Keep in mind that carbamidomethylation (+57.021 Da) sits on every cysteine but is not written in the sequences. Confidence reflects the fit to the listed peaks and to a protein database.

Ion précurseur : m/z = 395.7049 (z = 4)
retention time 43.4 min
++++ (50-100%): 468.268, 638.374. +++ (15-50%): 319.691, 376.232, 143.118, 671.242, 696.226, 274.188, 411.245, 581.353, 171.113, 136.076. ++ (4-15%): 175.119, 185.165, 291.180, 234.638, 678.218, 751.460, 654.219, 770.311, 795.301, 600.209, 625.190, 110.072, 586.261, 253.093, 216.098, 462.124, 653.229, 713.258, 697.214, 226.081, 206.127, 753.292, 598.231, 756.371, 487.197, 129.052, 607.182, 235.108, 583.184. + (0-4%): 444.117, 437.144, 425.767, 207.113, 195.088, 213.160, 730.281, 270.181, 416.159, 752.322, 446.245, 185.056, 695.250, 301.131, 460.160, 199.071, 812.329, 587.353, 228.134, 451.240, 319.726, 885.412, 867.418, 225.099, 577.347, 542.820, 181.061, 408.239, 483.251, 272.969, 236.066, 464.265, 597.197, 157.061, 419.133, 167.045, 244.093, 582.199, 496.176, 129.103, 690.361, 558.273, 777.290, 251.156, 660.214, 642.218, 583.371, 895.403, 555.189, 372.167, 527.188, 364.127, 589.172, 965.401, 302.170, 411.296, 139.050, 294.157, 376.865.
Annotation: 175.119 -> y1 +R; 274.188 -> y2 +V; 411.245 -> y3 +H; 206.127 -> y3(2+); 468.268 -> y4 +G; 234.638 -> y4(2+); 581.353 -> y5 +L; 291.180 -> y5(2+); 638.374 -> y6 +G; 319.691 -> y6(2+); 751.460 -> y7 +L; 376.232 -> y7(2+); 251.156 -> y7(3+); 425.767 -> y8(2+) +V; 542.820 -> y10(2+) +YA; 446.245 -> y12(3+) +DH; 244.093 -> b2 +NQ(deam); 496.176 -> b4 +DH; 730.281 -> b6 +YA; 451.240 -> y4-NH3; 226.081 -> b2-H2O; 642.218 -> b5-NH3; 713.258 -> b6-NH3; 812.329 -> b7-NH3; 216.098 -> a2; 143.118 -> internal AV-CO; 171.113 -> internal AV; 185.165 -> internal VL-CO; 195.088 -> internal GH; 207.113 -> internal YA-CO; 213.160 -> internal VL; 225.099 -> internal DH-CO; 228.134 -> internal GLG; 235.108 -> internal YA; 253.093 -> internal DH; 270.181 -> internal VLG; 294.157 -> internal GHV; 301.131 -> internal HY; 372.167 -> internal HYA; 416.159 -> internal DHY; 487.197 -> internal DHYA; 110.072 -> Imm-H; 136.076 -> Imm-Y
Proposed peptides:
- NQ(deam)DHYAVLGLGHVR	low
- N(deam)QDHYAVLGLGHVR	low
The fragments leave the site open.
Protein match: DnaJ homolog subfamily C member 2 (DNAJC2, Q99543)
Residues: 86-99
Taxon: Homo sapiens
Neutral mass: 1578.790 Da

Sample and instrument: The sample is from Homo sapiens. Digestion: trypsin. Fragmented using HCD.